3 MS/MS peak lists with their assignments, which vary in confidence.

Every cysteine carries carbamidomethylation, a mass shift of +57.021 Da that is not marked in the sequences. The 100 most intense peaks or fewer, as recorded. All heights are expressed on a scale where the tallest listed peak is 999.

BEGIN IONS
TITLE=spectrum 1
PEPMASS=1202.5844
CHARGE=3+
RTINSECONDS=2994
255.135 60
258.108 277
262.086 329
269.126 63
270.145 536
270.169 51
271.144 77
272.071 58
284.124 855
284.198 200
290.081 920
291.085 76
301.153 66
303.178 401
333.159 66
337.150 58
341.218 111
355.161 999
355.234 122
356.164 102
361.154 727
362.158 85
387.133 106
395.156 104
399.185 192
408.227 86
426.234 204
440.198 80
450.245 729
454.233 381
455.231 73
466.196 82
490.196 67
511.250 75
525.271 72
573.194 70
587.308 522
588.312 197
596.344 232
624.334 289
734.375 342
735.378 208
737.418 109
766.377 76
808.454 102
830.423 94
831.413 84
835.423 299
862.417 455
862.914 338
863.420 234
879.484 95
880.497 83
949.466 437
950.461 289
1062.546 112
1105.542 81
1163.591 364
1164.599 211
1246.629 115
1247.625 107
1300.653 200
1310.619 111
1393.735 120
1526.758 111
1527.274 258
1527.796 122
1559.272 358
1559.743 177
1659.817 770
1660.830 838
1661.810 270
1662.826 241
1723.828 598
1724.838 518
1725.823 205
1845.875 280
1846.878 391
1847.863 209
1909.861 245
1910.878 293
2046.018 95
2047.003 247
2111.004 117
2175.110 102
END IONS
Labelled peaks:
* 355.161 = int. PGEA
* 284.124 = int. EPG
* 1660.830 = y15-CH4SO+ M+1
* 1659.817 = y15-CH4SO+
* 450.245 = y4+
* 361.154 = b3+
* 1723.828 = y15+
* 587.308 = y5+
* 1724.838 = y15+ M+1
* 862.417 = y15++
* 949.466 = y8+
* 303.178 = y3+
* 454.233 = int. PGEAV
* 1163.591 = y10+
* 734.375 = y6+
* 862.914 = y15++ M+1
* 835.423 = y7+
* 1910.878 = y17+ M+1
* 950.461 = y8+ M+1
* 258.108 = int. GEA
* 1909.861 = y17+
* 863.420 = y15++ M+2
* 1164.599 = y10+ M+1
* 735.378 = y6+ M+1
* 284.198 = int. GLL
* 588.312 = y5+ M+1
* 355.234 = int. GLLA
* 1246.629 = y11-CH4SO+
* 1062.546 = y9+
* 341.218 = int. AVGL
* 1310.619 = y11+
* 1247.625 = y11-CH4SO+ M+1
* 387.133 = int. CEP
* 356.164 = int. PGEA M+1
* 2046.018 = y19-CH4SO+
* 362.158 = b3+ M+1
* 511.250 = int. PGEAVG
* 490.196 = b4+
* 333.159 = a3+
Matches:
1. SLCEPGEAVGLLAAQSIGEPSTQM(+15.99)TLNTFHFAGR, fairly high, 90%
PTMs: oxidation on M24
Calculated mass: 3604.7290 Da
From protein: DNA-directed RNA polymerase I subunit RPA1 (POLR1A, O95602)
Precursor neutral mass: 3604.731 Da
Order not shown by the fragments: S1-C3, P5-I17, G18-E19, P20-Q23, A32-R34

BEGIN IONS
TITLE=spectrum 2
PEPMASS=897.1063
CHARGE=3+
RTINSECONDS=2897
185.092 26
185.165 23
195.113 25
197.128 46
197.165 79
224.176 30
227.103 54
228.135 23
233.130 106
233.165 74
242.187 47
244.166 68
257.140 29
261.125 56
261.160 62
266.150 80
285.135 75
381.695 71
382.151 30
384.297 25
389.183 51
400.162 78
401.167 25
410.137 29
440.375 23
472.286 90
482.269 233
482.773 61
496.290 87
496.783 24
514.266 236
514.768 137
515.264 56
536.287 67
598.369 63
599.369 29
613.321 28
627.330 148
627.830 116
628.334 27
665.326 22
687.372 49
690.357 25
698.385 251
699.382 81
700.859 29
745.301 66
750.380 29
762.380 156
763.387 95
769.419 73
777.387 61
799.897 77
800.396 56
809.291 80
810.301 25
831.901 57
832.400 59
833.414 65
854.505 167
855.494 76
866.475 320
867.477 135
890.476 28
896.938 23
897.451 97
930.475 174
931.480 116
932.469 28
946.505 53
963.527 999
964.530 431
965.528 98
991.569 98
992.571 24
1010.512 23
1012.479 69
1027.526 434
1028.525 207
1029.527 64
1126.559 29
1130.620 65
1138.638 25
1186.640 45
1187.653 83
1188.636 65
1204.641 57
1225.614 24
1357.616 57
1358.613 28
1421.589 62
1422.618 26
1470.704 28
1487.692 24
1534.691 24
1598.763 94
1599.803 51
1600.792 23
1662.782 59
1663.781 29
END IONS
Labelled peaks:
* 963.527 = y9-CH4SO+
* 1027.526 = y9+
* 964.530 = y9-CH4SO+ M+1
* 866.475 = y8-CH4SO+
* 698.385 = y6-CH4SO+
* 514.266 = y9++
* 482.269 = y9-CH4SO++
* 1028.525 = y9+ M+1
* 930.475 = y8+
* 854.505 = b8+
* 762.380 = y6+
* 627.330 = b11++
* 514.768 = y9++ M+1
* 867.477 = y8-CH4SO+ M+1
* 627.830 = b11++ M+1
* 931.480 = y8+ M+1
* 965.528 = y9-CH4SO+ M+2
* 991.569 = b9+
* 763.387 = y6+ M+1
* 472.286 = y4-CH4SO+
* 496.290 = b9++
* 699.382 = y6-CH4SO+ M+1
* 266.150 = int. PPA
* 400.162 = int. HFD
* 769.419 = y7-CH4SO+
* 381.695 = y6++
* 536.287 = y4+
* 833.414 = y7+
* 1029.527 = y9+ M+2
* 482.773 = y9-CH4SO++ M+1
* 832.400 = b14++ M+1
* 1662.782 = b14+
* 831.901 = b14++
* 242.187 = b2+
* 224.176 = b2-H2O+
* 410.137 = int. DFM(+15.99)
* 700.859 = b12++
* 1663.781 = b14+ M+1
* 628.334 = b11++ M+2
* 401.167 = int. GIDD
* 1138.638 = b10+
* 1487.692 = y13-CH4SO+
* 992.571 = b9+ M+1
* 1010.512 = y9-NH3+
* 665.326 = y5+
Matches:
1. KLGIDDLVHFDFM(+15.99)DPPAPETLM(+15.99)R, high, 99%
PTMs: oxidation on M13 and oxidation on M22
Calculated mass: 2688.2928 Da
From protein: ATP-dependent RNA helicase DHX15 (DHX15, O43143)
Precursor neutral mass: 2688.297 Da
Order not shown by the fragments: K1-L2, G3-V8, M13-D14, T20-R23

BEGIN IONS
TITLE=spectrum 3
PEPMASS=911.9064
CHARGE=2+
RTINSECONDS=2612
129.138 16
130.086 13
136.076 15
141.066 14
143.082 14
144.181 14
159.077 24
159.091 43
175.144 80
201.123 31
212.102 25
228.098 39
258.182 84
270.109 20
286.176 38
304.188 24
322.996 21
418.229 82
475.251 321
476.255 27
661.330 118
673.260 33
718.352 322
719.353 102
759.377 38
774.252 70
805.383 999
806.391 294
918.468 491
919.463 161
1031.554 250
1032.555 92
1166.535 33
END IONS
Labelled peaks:
* 805.383 = y8+
* 718.352 = y7+
* 806.391 = y8+ M+1
* 661.330 = y6+
* 719.353 = y7+ M+1
* 201.123 = int. LS
* 212.102 = int. GGP
* 159.077 = a2+
* 130.086 = y1-NH3+
Matches:
1. EGGKDACKGDSGGPLSCK, low, 55%
Precursor neutral mass: 1821.798 Da

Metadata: Sample: Homo sapiens. Sample details: strain: Flp-In T-REx HEK293; material: cell lysate; genotype: stable expression of EGFP-CALCOCO1; treatment: bait: EGFP-CALCOCO1; extract: GFP immunoprecipitate. Peptides were produced with trypsin as the protease. The instrument was Q Exactive, and the fragmentation method was HCD.